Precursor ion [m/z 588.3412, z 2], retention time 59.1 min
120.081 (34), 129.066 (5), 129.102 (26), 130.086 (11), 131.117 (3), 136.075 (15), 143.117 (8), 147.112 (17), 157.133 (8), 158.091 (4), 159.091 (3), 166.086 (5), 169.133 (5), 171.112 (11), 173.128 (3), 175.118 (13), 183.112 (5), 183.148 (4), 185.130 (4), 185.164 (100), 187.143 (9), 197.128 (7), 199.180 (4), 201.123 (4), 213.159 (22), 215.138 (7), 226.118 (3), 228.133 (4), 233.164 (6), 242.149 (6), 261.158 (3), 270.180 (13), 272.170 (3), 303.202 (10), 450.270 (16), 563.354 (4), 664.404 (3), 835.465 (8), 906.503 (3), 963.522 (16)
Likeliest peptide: VLGAGNTLFGVK [very high]
Calculated monoisotopic mass: 1174.6710 Da; Error: -2.7 ppm; Bonds covered: 8 of 11; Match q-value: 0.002; Protein match: Pyrophosphate--fructose 6-phosphate 1-phosphotransferase (pfp, A0A080LTU9); Position in protein: 112-123; Observed mass: 1174.668 Da
Peak assignments: 147.112 y1; 303.202 y3; 450.270 y4; 563.354 y5; 664.404 y6; 835.465 y8; 906.503 y9; 963.522 y10; 213.159 b2; 270.180 b3; 129.102 y1-H2O; 130.086 y1-NH3; 185.164 a2; 129.066 internal-GA; 143.117 internal-LG-CO; 171.112 internal-LG; 187.143 internal-TL-CO; 197.128 internal-TL-H2O; 215.138 internal-TL; 233.164 internal-LF-CO; 242.149 internal-LGA; 261.158 internal-LF; 120.081 imm F

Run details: Sample details: organism: wastewater treatment plant microbial community; extract: total protein, tryptic peptides. The protease here was trypsin. Measured on Q Exactive Plus (HCD).